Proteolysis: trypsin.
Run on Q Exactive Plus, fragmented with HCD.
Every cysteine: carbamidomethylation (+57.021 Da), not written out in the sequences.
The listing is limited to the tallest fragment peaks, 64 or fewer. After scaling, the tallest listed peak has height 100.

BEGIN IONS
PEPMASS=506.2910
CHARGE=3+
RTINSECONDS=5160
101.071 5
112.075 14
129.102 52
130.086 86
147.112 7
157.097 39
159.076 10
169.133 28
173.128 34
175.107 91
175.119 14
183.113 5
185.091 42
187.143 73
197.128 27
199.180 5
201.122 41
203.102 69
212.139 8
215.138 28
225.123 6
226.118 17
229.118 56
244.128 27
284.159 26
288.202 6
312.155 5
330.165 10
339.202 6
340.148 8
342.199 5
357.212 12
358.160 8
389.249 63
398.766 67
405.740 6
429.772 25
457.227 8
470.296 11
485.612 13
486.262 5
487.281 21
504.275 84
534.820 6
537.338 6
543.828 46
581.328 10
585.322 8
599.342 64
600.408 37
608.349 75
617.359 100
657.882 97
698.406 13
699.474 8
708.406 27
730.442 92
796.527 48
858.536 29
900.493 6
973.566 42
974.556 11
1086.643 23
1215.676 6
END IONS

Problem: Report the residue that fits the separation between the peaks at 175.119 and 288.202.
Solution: Peak-to-peak difference 113.083; matches leucine or isoleucine (L/I), residue mass 113.084.

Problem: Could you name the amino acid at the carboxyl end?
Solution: That is arginine (R).

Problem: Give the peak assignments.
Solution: 617.359 [y(5)] | 657.882 [y(11)(2+)] | 730.442 [y(6)] | 175.107 [a(2)] | 504.275 [y(4)] | 608.349 [y(10)(2+)] | 187.143 [internal-TL-CO] | 203.102 [b(2)] | 389.249 [y(3)] | 229.118 [internal-VE] | 543.828 [y(9)(2+)] | 973.566 [y(8)] | 185.091 [b(2)-H2O] | 201.122 [internal-TV] | 173.128 [internal-TV-CO] | 858.536 [y(7)] | 215.138 [internal-TL] | 197.128 [internal-TL-H2O] | 708.406 [y(12)(2+)] | 244.128 [y(4)-NH3(2+)] | 284.159 [b(3)-H2O] | 429.772 [y(7)(2+)] | 1086.643 [y(9)] | 487.281 [y(8)(2+)] | 175.119 [y(1)] | 357.212 [y(6)-NH3(2+)] | 470.296 [internal-LDKL] | 330.165 [internal-TVE] | 358.160 [internal-ELD] | 457.227 [internal-VELD] | 340.148 [internal-ELD-H2O] | 288.202 [y(2)] | 534.820 [y(9)-H2O(2+)] | 900.493 [b(8)] | 486.262 [y(4)-H2O] | 312.155 [internal-TVE-H2O] | 183.113 [internal-TV-H2O] | 342.199 [internal-VEL]

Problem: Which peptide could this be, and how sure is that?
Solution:
1. TTVELDKLIDTLR (99%)

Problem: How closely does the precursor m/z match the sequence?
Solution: The calculated m/z comes out at 506.2909, for an error of +0.2 ppm.